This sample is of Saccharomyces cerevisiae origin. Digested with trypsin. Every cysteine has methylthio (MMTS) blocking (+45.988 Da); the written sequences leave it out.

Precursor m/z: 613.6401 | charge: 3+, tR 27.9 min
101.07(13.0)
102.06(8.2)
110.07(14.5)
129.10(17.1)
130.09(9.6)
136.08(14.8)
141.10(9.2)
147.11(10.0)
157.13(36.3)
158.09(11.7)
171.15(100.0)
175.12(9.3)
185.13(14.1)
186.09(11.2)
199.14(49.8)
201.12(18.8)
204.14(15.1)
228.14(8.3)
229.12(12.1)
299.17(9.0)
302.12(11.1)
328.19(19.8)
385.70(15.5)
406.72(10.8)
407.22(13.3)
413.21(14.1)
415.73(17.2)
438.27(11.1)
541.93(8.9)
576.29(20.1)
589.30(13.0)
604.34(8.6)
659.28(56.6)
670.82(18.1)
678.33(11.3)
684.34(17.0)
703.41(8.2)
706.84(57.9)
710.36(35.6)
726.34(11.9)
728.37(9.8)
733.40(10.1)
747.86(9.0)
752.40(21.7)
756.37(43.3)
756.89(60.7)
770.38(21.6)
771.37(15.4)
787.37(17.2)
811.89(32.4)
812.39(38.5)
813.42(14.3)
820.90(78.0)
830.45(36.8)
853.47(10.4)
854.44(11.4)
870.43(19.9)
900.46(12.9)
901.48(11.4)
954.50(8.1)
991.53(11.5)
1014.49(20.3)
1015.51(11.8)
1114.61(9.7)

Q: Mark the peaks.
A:
175.12 → y1 +R
659.28 → y5
787.37 → y6 +K
900.46 → y7 +L
1014.49 → y8 +N
576.29 → y9++ +H
678.33 → y11++ +GF
706.84 → y12++ +G
756.37 → y13++ +V
820.90 → y14++ +E
870.43 → y15++ +V
199.14 → b2 +VV
328.19 → b3 +E
413.21 → b8++
158.09 → y1-NH3
747.86 → y13-NH3++
811.89 → y14-H2O++
812.39 → y14-NH3++
171.15 → a2
201.12 → int(VE-CO)
228.14 → int(NL)
229.12 → int(VE)
102.06 → immonium E
110.07 → immonium H

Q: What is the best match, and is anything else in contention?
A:
#1 VVEVGGFHNLKPCHTR - fairly high, 90%